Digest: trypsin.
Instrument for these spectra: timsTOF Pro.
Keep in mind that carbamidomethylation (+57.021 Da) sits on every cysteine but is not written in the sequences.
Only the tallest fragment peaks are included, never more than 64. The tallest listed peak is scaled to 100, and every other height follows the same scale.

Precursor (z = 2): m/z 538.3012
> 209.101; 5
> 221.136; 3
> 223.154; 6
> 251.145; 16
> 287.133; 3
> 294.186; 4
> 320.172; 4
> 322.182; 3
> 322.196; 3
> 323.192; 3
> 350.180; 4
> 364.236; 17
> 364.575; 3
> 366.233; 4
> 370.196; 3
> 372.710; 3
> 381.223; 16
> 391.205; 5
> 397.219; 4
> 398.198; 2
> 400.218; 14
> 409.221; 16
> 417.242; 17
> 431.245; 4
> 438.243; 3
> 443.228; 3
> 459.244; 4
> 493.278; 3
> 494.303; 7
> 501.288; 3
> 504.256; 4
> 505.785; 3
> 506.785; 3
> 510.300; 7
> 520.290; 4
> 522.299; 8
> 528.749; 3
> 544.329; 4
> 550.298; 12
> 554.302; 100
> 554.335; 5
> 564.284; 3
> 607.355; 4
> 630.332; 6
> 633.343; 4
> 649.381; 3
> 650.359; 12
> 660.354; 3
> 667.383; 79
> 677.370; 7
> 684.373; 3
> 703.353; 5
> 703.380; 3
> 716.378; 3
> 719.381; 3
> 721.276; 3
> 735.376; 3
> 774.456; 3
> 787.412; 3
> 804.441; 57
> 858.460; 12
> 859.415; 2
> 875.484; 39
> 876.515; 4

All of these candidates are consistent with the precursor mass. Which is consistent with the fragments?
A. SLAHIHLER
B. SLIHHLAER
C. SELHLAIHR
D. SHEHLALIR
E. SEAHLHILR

Answer: A

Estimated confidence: confident, 98%
Peak assignments:
* 209.101 = int. AH
* 287.133 = y2-NH3+
* 381.223 = a4+
* 391.205 = b4-H2O+
* 400.218 = y3-NH3+
* 409.221 = b4+
* 417.242 = y3+
* 438.243 = y7++
* 459.244 = int. AHIH
* 494.303 = a5+
* 501.288 = int. HIHL
* 522.299 = b5+
* 554.302 = y4+
* 649.381 = y5-H2O+
* 650.359 = y5-NH3+
* 667.383 = y5+
* 787.412 = y6-NH3+
* 804.441 = y6+
* 858.460 = y7-NH3+
* 875.484 = y7+